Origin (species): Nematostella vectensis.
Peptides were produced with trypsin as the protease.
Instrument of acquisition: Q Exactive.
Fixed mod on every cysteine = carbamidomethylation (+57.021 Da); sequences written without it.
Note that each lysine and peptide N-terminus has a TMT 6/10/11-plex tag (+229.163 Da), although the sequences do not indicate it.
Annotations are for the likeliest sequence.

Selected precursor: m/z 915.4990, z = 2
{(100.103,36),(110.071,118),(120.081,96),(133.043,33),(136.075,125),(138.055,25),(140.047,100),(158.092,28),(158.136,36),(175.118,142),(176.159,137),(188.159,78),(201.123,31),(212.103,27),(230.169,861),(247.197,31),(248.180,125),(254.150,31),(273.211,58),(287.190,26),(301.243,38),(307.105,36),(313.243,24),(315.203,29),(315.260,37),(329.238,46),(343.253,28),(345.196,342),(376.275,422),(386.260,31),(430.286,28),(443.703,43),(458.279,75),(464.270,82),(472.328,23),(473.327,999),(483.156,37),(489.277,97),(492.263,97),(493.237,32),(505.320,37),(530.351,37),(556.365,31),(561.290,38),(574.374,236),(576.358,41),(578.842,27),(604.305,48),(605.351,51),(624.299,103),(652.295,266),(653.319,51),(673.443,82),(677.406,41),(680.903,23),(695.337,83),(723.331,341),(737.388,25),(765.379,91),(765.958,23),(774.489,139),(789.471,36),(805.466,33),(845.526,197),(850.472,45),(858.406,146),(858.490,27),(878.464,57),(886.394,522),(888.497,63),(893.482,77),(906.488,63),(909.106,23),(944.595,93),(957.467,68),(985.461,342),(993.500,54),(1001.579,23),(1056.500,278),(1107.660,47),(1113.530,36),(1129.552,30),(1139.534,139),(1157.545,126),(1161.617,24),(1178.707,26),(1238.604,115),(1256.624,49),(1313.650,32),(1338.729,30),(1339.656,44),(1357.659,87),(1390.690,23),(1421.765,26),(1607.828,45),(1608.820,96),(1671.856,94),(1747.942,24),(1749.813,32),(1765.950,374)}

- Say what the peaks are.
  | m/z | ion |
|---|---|
| 473.327 | y2 |
| 230.169 | tag ion |
| 886.394 | b5 |
| 376.275 | y1 |
| 345.196 | b1 |
| 985.461 | b6 |
| 723.331 | b4 |
| 1056.500 | b7 |
| 652.295 | b3 |
| 574.374 | y3 |
| 845.526 | y6 |
| 1139.534 | b8-H2O |
| 774.489 | y5 |
| 1157.545 | b8 |
| 136.075 | imm(Y) |
| 1238.604 | b9-H2O |
| 624.299 | a3 |
| 492.263 | b2 |
| 120.081 | imm(F) |
| 944.595 | y7 |
| 1357.659 | b10 |
| 695.337 | a4 |
| 464.270 | a2 |
| 673.443 | y4 |
| 957.467 | a6 |
| 906.488 | parent-H2O²⁺ |
| 1256.624 | b9 |
| 1107.660 | y8 |
| 1339.656 | b10-H2O |
| 133.043 | imm(C(cam)) |
| 556.365 | y3-H2O |
| 201.123 | TV internal |
| 1129.552 | a8 |
| 1338.729 | y10 |

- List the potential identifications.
  DFCAYVATVTPK
Confidence: very strong, 99%

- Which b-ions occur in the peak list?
  b1, b2, b3, b4, b5, b6, b7, b8, b9 and b10.

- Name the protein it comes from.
  2-hydroxyacyl-CoA lyase 2 (NEMVEDRAFT_v1g168076, A7S9N4), residues 101 to 112.